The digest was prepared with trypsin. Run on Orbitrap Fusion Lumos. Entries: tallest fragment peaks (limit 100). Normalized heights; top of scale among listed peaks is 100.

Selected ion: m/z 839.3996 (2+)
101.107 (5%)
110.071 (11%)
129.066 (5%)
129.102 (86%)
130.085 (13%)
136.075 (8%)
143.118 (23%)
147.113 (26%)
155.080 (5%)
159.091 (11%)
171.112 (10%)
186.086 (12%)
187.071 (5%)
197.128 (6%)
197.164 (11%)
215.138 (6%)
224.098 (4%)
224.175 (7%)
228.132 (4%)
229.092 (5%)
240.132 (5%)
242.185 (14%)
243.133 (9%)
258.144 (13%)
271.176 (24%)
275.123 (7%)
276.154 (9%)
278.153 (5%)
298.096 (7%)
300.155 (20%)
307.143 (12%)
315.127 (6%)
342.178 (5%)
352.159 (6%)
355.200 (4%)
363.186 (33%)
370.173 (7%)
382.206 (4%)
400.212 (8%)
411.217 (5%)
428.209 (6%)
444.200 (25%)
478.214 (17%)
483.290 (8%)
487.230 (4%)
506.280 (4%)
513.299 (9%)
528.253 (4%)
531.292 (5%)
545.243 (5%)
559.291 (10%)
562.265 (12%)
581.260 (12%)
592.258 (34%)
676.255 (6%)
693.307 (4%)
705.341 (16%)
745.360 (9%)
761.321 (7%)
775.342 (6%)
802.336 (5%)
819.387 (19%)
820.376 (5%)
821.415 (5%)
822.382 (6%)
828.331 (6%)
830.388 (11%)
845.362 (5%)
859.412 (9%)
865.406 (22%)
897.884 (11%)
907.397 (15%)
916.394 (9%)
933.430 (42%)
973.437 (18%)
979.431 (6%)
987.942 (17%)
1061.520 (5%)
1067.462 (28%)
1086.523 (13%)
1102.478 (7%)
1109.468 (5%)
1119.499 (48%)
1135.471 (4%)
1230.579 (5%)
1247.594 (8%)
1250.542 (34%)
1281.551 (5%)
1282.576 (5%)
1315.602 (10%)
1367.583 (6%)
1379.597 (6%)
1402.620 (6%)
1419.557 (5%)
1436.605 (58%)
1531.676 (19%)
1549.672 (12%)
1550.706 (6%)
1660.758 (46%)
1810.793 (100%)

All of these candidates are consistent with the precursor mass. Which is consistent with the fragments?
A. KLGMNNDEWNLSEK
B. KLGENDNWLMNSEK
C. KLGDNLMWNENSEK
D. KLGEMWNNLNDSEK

The peptide is KLGEMWNNLNDSEK (D).

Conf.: 0.99
Fragment matches: a1 (101.11), y1-H2O (129.10), y1-NH3 (130.09), internal-LG-CO (143.12), y1 (147.11), immonium W (159.09), internal-LG (171.11), internal-GE (187.07), b2-H2O (224.18), internal-NL (228.13), internal-NN (229.09), b2 (242.19), y2-H2O (258.14), y2 (276.15), internal-LGE (300.16), internal-NNL (342.18), y3 (363.19), b4-NH3 (411.22), y4 (478.21), b8^2 (487.23), internal-WNNL (528.25), a5 (531.29), b5 (559.29), y5 (592.26), b12-NH3^2 (693.31), y6 (705.34), b6 (745.36), y13^2 (775.34), y7 (819.39), precursor-H2O^2 (830.39), b7 (859.41), y8-NH3 (916.39), y8 (933.43), b8 (973.44), b9 (1086.52), y9-NH3 (1102.48), y9 (1119.50), y10 (1250.54), b11 (1315.60), y11 (1379.60), b12 (1402.62), y12-NH3 (1419.56), y12 (1436.61), b13 (1531.68), y13 (1549.67)